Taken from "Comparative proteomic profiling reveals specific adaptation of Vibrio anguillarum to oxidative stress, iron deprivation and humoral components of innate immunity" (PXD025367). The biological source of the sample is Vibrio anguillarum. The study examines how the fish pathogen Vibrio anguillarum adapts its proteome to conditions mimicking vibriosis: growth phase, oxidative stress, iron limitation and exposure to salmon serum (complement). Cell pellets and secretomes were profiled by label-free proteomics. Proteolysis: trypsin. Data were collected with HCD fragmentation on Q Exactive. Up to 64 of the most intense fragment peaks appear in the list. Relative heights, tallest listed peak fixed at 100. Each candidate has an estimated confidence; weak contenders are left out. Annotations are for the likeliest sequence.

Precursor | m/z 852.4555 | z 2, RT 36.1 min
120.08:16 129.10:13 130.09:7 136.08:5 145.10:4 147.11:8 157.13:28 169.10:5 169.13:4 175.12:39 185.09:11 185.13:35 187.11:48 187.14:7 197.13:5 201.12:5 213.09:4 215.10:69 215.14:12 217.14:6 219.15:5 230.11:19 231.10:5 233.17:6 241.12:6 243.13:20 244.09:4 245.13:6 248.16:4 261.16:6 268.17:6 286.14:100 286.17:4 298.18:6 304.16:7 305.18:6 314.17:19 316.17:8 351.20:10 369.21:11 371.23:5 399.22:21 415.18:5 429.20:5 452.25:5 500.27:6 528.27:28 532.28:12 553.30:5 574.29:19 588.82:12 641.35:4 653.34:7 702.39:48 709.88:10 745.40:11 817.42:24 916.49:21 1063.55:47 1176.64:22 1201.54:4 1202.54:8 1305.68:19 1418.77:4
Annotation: 175.12 (y1 +R); 574.29 (y5); 702.39 (y6 +K); 817.42 (y7 +D); 916.49 (y8 +V); 1063.55 (y9 +F); 532.28 (y9++); 1176.64 (y10 +I); 588.82 (y10++); 1305.68 (y11 +E); 653.34 (y11++); 1418.77 (y12 +L); 709.88 (y12++); 745.40 (y13++ +A); 215.10 (b2 +DV); 286.14 (b3 +A); 399.22 (b4 +L); 528.27 (b5 +E); 641.35 (b6 +I); 187.11 (a2); 371.23 (a4); 500.27 (a5); 215.14 (int(LE-CO)); 233.17 (int(IF-CO)); 243.13 (int(LE)); 261.16 (int(IF)); 314.17 (int(ALE)); 120.08 (F immonium)
Best hit: DVALEIFVDKGNLDR, 99%
Modified residues: none
Precursor error: +4.4 ppm
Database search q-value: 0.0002
Measured neutral mass: 1702.896 Da
Residues the ladder does not order: D1-V2, G11-D14
Likely co-fragmented peptide: ALTTIEEFNETFGTK (2+), giving 147.11 (y1); 185.13 (b2); 248.16 (y2); 305.18 (y3); 452.25 (y4); 553.30 (y5); 1201.54 (y10)